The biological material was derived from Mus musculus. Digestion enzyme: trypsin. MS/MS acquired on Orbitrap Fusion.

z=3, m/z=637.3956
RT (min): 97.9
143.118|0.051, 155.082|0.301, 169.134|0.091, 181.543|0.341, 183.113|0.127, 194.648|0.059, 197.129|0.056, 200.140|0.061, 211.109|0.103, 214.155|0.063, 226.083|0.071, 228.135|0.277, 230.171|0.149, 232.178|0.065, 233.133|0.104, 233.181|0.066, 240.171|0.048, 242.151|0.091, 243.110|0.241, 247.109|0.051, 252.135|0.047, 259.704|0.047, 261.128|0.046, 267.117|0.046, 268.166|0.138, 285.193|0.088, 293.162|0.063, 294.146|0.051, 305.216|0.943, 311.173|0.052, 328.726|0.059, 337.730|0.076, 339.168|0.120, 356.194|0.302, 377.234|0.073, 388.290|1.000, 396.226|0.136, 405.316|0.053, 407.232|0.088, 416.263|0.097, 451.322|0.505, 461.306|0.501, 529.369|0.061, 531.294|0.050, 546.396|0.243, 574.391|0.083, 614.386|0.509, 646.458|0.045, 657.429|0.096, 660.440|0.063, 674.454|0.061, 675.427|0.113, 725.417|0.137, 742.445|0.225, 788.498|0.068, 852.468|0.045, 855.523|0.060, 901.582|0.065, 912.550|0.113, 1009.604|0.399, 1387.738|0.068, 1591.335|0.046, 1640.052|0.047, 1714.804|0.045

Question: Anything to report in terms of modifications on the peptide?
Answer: Yes, the peptide carries a TMTpro tag on K5 and a TMTpro tag on K11.

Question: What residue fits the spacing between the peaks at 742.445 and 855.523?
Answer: The gap equals 113.078 and corresponds to leucine or isoleucine (L/I), which has a residue mass of 113.084.

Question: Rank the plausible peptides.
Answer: {"LNQLK(tmtpro)PGLQYK(tmtpro)": "very strong"}

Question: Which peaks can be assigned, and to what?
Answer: {"cleaved tag": 305.22, "y(2)": 614.39, "y(1)": 451.32, "y(6)": 1009.60, "b(3)": 356.19, "b(2)": 228.14, "y(3)": 742.45, "internal-PGL": 268.17, "y(3)-NH3": 725.42, "internal-PGLQ": 396.23, "b(3)-NH3": 339.17, "y(5)": 912.55, "b(2)-NH3": 211.11, "internal-NQLK(tmtpro)": 788.50, "b(5)": 901.58, "internal-QLK(tmtpro)": 674.45, "a(2)": 200.14, "y(4)": 855.52}

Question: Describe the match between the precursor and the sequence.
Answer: The theoretical m/z is 637.3955, which gives an error of +0.2 ppm.